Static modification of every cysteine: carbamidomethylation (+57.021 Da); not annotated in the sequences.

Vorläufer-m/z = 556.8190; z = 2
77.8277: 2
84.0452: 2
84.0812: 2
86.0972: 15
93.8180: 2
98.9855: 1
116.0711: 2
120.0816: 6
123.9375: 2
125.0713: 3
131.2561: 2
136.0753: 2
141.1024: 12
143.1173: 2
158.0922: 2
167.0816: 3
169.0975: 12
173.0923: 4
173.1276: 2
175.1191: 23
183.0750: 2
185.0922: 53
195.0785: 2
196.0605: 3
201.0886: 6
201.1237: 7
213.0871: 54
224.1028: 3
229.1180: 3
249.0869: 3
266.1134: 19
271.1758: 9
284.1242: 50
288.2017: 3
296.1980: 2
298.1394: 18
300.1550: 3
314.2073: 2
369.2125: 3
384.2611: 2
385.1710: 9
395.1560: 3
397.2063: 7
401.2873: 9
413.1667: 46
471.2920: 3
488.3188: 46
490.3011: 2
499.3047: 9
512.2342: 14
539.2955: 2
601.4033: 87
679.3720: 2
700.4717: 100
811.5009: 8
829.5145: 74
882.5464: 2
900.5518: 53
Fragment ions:
m/z 84.05: imm(E-H2O)
m/z 86.10: imm(L/I)
m/z 141.10: internal PA-CO
m/z 158.09: y1-NH3
m/z 169.10: internal PA
m/z 173.09: internal AE-CO
m/z 173.13: internal IS-CO
m/z 175.12: y1
m/z 183.08: internal AE-H2O
m/z 185.09: a2
m/z 195.08: b2-H2O
m/z 201.09: internal AE
m/z 201.12: internal IS
m/z 213.09: b2
m/z 229.12: internal EV
m/z 266.11: b3-H2O
m/z 271.18: y2-NH3
m/z 284.12: b3
m/z 288.20: y2
m/z 296.20: internal ISL-H2O
m/z 298.14: internal PAE
m/z 300.16: internal AEV
m/z 314.21: internal ISL
m/z 384.26: y3-NH3
m/z 385.17: a4
m/z 395.16: b4-H2O
m/z 397.21: internal PAEV
m/z 401.29: y3
m/z 413.17: b4
m/z 471.29: y4-NH3
m/z 488.32: y4
m/z 490.30: y9-H2O++
m/z 499.30: y9++
m/z 512.23: b5
m/z 601.40: y5
m/z 700.47: y6
m/z 811.50: y7-H2O
m/z 829.51: y7
m/z 882.55: y8-H2O
m/z 900.55: y8
Best match: DPAEVISLLR
Certainty: very strong, 99%
Close rivals: none close
Precursor mass error: -0.2 ppm | Share of listed intensity explained: 95% | Cleavages seen: 9 of 9 | Protein match: Ribulose-phosphate 3-epimerase (BJF96_g2264, A0A2J8FH11) | Taxon: Verticillium dahliae | Observed mass: 1111.623 Da

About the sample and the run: The analysed material came from Verticillium dahliae JR2. Recorded for this sample: strain: JR2; material: vegetative mycelium; medium: potato dextrose medium; time: 72 h growth; extract: GFP-Trap affinity pull-down eluate. The peptides result from digestion with trypsin. How were the spectra acquired? On Q Exactive HF, using HCD.